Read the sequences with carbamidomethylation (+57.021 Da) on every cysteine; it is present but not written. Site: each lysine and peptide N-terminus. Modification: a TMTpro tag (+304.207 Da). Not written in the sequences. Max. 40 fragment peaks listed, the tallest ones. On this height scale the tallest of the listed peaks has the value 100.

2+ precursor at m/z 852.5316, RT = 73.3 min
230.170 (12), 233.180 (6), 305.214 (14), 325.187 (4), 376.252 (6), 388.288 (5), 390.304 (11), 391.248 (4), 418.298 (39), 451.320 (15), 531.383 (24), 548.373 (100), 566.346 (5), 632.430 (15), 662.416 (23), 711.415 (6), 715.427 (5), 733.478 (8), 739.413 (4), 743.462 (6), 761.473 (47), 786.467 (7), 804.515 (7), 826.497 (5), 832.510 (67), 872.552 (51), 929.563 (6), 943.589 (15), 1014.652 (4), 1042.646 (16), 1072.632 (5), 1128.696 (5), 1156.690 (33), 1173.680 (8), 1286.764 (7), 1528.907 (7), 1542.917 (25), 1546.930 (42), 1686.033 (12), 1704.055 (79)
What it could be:
#1 LLTEAPLNPK | 99%
Mods: only the fixed ones; Calculated monoisotopic mass: 1703.0479 Da; Residues the ladder does not order: none
Ion assignments:
* 305.214 = whole tag
* 325.187 = internal-PLN
* 390.304 = a1+
* 418.298 = b1+
* 451.320 = y1+
* 531.383 = b2+
* 548.373 = y2+
* 632.430 = b3+
* 662.416 = y3+
* 733.478 = a4+
* 743.462 = b4-H2O+
* 761.473 = b4+
* 804.515 = a5+
* 832.510 = b5+
* 872.552 = y5+
* 929.563 = b6+
* 943.589 = y6+
* 1014.652 = a7+
* 1042.646 = b7+
* 1072.632 = y7+
* 1128.696 = a8+
* 1156.690 = b8+
* 1173.680 = y8+
* 1286.764 = y9+
* 1704.055 = precursor+

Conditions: The origin of the sample is Rattus norvegicus. Sample conditions: material: hippocampus; time: aged (70 weeks old at start); tmt mix: ethanol gavage and water gavage rats; fraction: 12. Cleaved with trypsin. Measured on Q Exactive HF.